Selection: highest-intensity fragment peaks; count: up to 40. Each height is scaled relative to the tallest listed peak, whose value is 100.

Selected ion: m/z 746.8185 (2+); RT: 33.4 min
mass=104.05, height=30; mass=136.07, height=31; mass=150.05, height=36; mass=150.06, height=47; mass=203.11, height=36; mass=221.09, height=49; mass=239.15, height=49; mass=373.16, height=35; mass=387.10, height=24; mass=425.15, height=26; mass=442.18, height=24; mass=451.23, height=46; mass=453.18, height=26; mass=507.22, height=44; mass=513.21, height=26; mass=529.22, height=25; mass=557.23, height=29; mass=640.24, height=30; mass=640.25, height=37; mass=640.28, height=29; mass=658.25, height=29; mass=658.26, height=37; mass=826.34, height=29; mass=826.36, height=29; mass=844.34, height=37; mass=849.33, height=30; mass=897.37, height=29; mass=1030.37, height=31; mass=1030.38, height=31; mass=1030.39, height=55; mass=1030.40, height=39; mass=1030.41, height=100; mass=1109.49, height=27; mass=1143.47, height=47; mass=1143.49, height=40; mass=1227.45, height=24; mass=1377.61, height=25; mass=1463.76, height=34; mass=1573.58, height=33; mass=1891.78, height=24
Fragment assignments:
1030.41	b9
221.09	y2
150.06	y1
1143.49	b10
658.26	b6
640.25	b6-H2O
844.34	b7
104.05	M immonium
897.37	b8-H2O
826.34	b7-H2O
557.23	b5
529.22	a5
1377.61	y12
Potential peptides: {"DPENTTWADIEAM": "99%"}
Bonds covered: 8 of 12; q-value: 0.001; Source protein: Next to BRCA1 gene 1 protein (NBR1, Q14596); Taxon: Homo sapiens

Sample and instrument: Organism: Homo sapiens. Sample conditions: run type: fraction series; strain: IHW09061; material: HLA-homozygous B lymphoblastoid cells; medium: RPMI with 15% fetal bovine serum and sodium pyruvate; extract: HLA-DQ-bound peptides (SPVL3 antibody affinity eluate); fraction: RP-HPLC fraction 24. No protease digestion was performed before the peptides were measured. Analysis was carried out on TripleTOF 5600.